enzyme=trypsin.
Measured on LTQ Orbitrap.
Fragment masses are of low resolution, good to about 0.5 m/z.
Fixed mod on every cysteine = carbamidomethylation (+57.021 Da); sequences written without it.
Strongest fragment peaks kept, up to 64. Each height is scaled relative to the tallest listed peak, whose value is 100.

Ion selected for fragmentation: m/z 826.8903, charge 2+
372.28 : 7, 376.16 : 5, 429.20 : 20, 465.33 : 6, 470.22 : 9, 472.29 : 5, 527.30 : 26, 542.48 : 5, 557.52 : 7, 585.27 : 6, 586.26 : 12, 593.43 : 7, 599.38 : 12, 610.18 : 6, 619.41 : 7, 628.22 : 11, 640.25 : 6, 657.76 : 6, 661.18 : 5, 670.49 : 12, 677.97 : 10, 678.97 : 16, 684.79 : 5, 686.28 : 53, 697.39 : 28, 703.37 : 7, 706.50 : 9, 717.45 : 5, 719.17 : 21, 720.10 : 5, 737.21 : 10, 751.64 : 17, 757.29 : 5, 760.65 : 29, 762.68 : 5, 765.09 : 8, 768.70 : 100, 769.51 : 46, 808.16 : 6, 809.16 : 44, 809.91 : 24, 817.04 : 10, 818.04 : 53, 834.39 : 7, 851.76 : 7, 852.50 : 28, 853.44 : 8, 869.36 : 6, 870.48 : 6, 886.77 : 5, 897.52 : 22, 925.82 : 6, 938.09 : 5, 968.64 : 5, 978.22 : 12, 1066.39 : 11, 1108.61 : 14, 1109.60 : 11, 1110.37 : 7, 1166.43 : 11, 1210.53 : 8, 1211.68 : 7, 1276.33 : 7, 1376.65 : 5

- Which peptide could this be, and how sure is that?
  QLGGSGQQLSGLGGAS(+79.97)R
Estimated probability: 0.99

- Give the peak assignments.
  - 372.28: y4-H3PO4
- 429.20: y5-H3PO4
- 470.22: y4
- 472.29: a6
- 527.30: y5
- 542.48: y6-H3PO4
- 599.38: y7-H3PO4
- 628.22: b7
- 640.25: y6
- 677.97: y14^2+
- 686.28: y8-H3PO4
- 697.39: y7
- 706.50: y15^2+
- 818.04: precursor-H2O^2+
- 852.50: b9-NH3
- 853.44: b9-NH3 isotope
- 869.36: b9
- 897.52: y9
- 1108.61: b12-H2O
- 1210.53: y12
- 1211.68: y12 isotope

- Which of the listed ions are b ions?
  b7 and b9.

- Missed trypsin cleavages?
  The peptide contains none.